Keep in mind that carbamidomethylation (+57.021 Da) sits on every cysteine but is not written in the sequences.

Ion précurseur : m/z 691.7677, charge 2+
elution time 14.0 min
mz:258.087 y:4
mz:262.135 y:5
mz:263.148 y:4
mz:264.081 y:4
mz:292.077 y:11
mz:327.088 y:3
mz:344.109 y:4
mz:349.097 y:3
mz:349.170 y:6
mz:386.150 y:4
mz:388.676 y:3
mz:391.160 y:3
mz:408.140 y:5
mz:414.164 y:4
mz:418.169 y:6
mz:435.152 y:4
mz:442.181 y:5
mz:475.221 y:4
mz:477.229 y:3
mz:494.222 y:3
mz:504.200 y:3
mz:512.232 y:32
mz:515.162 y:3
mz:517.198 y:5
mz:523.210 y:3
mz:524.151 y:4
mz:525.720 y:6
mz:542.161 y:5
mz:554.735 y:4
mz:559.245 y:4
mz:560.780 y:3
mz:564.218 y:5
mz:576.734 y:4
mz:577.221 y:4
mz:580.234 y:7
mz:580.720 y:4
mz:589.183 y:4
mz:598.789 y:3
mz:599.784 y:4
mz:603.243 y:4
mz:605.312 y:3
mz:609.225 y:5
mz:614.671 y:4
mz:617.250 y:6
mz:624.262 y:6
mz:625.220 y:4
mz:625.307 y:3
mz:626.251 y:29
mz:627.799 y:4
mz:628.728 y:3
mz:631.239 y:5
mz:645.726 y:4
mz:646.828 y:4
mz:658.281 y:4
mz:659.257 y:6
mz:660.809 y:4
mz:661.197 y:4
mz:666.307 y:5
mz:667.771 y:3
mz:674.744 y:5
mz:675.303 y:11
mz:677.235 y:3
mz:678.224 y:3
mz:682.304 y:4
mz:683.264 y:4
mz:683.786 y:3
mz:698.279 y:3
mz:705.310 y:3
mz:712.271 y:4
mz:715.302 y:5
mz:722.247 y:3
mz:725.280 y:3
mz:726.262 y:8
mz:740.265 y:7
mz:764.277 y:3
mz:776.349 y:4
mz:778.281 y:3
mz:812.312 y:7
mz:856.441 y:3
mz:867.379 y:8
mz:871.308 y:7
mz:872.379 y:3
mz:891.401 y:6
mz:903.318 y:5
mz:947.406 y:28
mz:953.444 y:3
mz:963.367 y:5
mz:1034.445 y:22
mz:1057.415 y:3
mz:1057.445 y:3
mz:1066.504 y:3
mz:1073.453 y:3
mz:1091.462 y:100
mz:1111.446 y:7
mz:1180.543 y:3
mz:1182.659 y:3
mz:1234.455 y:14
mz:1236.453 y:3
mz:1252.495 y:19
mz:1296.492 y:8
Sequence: MCGSGNTYYSDK, 99%
Elemental formula: C56H83N15O22S2; Calculated mass: 1381.5279 Da; Precursor mass error: -5.1 ppm; Backbone bonds with an ion: 10 of 11; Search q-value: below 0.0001; Precursor neutral mass: 1381.521 Da; Order taken from the database: G5-N6
Matched peaks: 262.14 = y2+, 264.08 = a2+, 292.08 = b2+, 349.10 = b3+, 349.17 = y3+, 388.68 = y6++, 414.16 = internal YYS, 494.22 = y4-H2O+, 512.23 = y4+, 589.18 = b6-H2O+, 617.25 = y11-H2O++, 626.25 = y11++, 658.28 = y5-NH3+, 675.30 = y5+, 683.26 = precursor-NH3++, 776.35 = y6+, 871.31 = b8+, 872.38 = y7-H2O+, 947.41 = y8+, 1034.45 = y9+, 1073.45 = y10-H2O+, 1091.46 = y10+, 1234.46 = y11-NH3+, 1236.45 = b11+

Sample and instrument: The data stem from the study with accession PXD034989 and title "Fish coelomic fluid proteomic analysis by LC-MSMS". enzyme=trypsin. Measurements were performed with timsTOF Pro as the instrument.